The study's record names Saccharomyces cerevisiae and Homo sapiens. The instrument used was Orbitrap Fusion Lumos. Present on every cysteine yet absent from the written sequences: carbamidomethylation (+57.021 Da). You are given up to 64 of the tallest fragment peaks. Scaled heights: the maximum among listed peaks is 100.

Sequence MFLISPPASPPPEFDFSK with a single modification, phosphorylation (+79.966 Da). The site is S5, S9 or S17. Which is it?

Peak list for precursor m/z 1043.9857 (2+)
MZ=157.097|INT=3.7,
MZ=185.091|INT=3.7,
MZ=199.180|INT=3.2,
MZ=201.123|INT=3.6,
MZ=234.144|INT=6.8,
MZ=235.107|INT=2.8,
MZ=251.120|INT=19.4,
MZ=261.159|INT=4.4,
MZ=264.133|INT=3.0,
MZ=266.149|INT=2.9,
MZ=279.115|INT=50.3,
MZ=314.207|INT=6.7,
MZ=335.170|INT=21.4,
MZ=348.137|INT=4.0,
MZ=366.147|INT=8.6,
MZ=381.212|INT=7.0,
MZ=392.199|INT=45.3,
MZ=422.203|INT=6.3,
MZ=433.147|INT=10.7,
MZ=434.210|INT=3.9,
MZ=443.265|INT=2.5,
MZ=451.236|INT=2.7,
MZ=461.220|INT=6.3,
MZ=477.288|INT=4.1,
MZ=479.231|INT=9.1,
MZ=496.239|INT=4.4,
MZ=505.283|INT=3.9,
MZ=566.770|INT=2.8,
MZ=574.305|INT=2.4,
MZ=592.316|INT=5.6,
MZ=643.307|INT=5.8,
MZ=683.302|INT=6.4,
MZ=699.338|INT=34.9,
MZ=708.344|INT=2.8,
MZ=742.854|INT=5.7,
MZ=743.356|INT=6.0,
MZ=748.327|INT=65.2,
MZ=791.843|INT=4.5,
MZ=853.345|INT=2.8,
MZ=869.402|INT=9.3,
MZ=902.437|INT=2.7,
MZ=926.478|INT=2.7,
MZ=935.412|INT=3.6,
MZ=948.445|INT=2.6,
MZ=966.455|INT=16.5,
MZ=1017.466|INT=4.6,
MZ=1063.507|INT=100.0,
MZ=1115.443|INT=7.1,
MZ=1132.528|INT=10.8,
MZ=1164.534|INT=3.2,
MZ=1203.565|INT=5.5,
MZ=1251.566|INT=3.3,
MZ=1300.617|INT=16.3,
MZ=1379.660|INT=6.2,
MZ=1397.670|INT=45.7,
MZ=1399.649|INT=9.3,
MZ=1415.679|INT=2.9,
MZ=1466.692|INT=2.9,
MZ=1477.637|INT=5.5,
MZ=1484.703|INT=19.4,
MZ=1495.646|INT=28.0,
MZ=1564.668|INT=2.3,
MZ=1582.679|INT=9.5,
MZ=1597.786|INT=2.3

The location is S9: MFLISPPAS[+79.9663]PPPEFDFSK. The observation of b5 at 592.316, y13 2+ at 748.327 and y13 at 1495.646 is consistent with S9 and inconsistent with S5. Judged by y7 at 869.402, y8 at 966.455 and y9 at 1063.507, the fit is to S9 and not to S17.

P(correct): 99%
Interpreted peaks: y2 at 234.144 | y3 at 381.212 | y4 at 496.239 | y5 at 643.307 | y7 at 869.402 | y8 at 966.455 | y9 at 1063.507 | y13 at 1495.646 | y13 2+ at 748.327 | y14 at 1582.679 | y14 2+ at 791.843 | b2 at 279.115 | b3 at 392.199 | b4 at 505.283 | b5 at 592.316 | y8-H2O at 948.445 | y10-H3PO4 at 1132.528 | y10-H3PO4 2+ at 566.770 | y11-H3PO4 at 1203.565 | y12-H3PO4 at 1300.617 | y13-H3PO4 at 1397.670 | y13-H2O at 1477.637 | y13-H3PO4 2+ at 699.338 | y14-H3PO4 at 1484.703 | y14-H2O at 1564.668 | y14-H3PO4 2+ at 742.854 | y15-H3PO4 at 1597.786 | b5-H2O at 574.305 | b9-H3PO4 at 926.478 | a2 at 251.120 | a4 at 477.288 | int. SP-CO at 157.097 | int. SP at 185.091 | int. IS at 201.123 | int. FS at 235.107 | int. FL at 261.159 | int. PPA at 266.149 | int. LIS at 314.207 | int. PPAS[+79.9663] at 433.147 | int. PPPEFD at 683.302 | y14-H3PO4 2+ isotope at 743.356